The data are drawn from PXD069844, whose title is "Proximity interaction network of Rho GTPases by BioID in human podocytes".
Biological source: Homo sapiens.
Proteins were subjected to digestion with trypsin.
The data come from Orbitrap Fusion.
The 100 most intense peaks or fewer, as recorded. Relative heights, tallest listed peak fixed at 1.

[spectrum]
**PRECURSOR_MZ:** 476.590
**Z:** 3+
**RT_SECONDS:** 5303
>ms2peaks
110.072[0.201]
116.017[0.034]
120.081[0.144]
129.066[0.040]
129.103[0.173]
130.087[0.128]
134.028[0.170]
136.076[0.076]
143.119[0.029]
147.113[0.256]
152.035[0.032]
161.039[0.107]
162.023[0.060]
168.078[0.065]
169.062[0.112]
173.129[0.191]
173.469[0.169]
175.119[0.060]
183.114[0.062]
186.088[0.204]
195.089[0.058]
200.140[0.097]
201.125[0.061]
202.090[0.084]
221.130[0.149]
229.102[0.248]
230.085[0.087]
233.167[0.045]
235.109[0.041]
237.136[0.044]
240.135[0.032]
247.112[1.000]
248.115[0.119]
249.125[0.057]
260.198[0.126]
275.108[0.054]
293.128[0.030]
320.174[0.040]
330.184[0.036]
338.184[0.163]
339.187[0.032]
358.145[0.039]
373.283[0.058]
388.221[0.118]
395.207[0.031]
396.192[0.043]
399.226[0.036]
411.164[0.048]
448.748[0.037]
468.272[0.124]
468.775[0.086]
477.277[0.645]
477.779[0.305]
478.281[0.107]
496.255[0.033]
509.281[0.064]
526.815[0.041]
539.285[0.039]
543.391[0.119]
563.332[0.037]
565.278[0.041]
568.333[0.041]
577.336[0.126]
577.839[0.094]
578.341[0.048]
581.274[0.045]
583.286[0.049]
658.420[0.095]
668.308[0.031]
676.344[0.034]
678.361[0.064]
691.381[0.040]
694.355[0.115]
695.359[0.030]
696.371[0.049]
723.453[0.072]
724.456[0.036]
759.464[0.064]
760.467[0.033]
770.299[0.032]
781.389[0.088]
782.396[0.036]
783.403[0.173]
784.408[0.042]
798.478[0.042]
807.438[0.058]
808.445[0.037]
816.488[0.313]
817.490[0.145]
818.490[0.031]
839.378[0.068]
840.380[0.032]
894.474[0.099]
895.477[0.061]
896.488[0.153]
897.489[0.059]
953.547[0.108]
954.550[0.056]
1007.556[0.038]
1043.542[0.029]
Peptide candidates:
1) C[+58.0055]ITVHGTN[+0.9840]GLLIK (almost certain, 99%)
Formula: C62H106N16O20S
Theoretical neutral mass: 1426.7490 Da
Share of listed intensity explained: 44%
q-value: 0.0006
Source protein: Cell surface hyaluronidase CEMIP2 (CEMIP2, Q9UHN6)
Species: Homo sapiens
Fragment assignments: 247.11: a2 | 816.49: y8 | 147.11: y1 | 110.07: H immonium | 129.10: y1-18 | 134.03: a1 | 338.18: internal TVH | 817.49: y8 13C | 130.09: y1-17 | 577.34: y11^2+ | 260.20: y2 | 468.27: y9-18^2+ | 543.39: y5 | 248.12: a2 13C | 953.55: y9 | 658.42: y6 | 577.84: y11^2+ 13C | 468.78: y9-18^2+ 13C | 759.46: y7 | 373.28: y3 | 954.55: y9 13C | 275.11: b2 | 578.34: y11^2+ 13C2 | 411.16: internal HGTN[+0.9840] | 798.48: y8-18 | 568.33: y11-18^2+ | 526.82: y10^2+ | 320.17: internal TVH-18 | 358.15: b3-18 | 399.23: internal N[+0.9840]GLL | 760.47: y7 13C | 339.19: internal TVH 13C | 395.21: internal TVHG | 818.49: y8 13C2